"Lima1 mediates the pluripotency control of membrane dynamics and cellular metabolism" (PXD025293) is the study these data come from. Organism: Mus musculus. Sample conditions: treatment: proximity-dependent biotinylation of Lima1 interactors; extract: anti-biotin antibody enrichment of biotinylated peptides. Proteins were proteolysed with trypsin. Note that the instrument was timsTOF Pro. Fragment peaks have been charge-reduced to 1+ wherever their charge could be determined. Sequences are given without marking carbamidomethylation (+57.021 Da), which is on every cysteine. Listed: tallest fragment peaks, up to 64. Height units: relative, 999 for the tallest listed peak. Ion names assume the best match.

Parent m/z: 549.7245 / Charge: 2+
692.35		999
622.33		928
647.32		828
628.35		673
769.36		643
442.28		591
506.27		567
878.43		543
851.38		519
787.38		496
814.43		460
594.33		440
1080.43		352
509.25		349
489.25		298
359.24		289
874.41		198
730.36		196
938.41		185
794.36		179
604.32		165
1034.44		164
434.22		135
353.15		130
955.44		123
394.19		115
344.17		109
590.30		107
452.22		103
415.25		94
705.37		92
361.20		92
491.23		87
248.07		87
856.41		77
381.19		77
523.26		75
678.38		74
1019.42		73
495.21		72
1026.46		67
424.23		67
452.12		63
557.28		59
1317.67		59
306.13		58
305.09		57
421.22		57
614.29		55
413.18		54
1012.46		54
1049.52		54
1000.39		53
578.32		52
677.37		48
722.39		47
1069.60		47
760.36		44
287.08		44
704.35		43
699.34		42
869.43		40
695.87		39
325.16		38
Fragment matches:
- y2, 361.20
- y3, 489.25
- y4, 590.30
- y5, 647.32
- y6, 794.36
- y7, 851.38
- y8, 938.41
- b2, 248.07
- b3, 305.09
- b4, 452.12
- y2-NH3, 344.17
- y6-CH4SO, 730.36
- y7-CH4SO, 787.38
- y8-CH4SO, 874.41
- b3-H2O, 287.08
Best match: CSGM[Oxidation]GTQWR
Confidence: 99%
Formula: C43H67N15O15S2
Theoretical neutral mass: 1097.4382 Da
Precursor error: -3.5 ppm
Intensity explained: 27%
Cleavages seen: 7 of 8
From protein: Fatty acid synthase (Fasn, P19096)
Residues: 496-504
Termini: one end was not made by the enzyme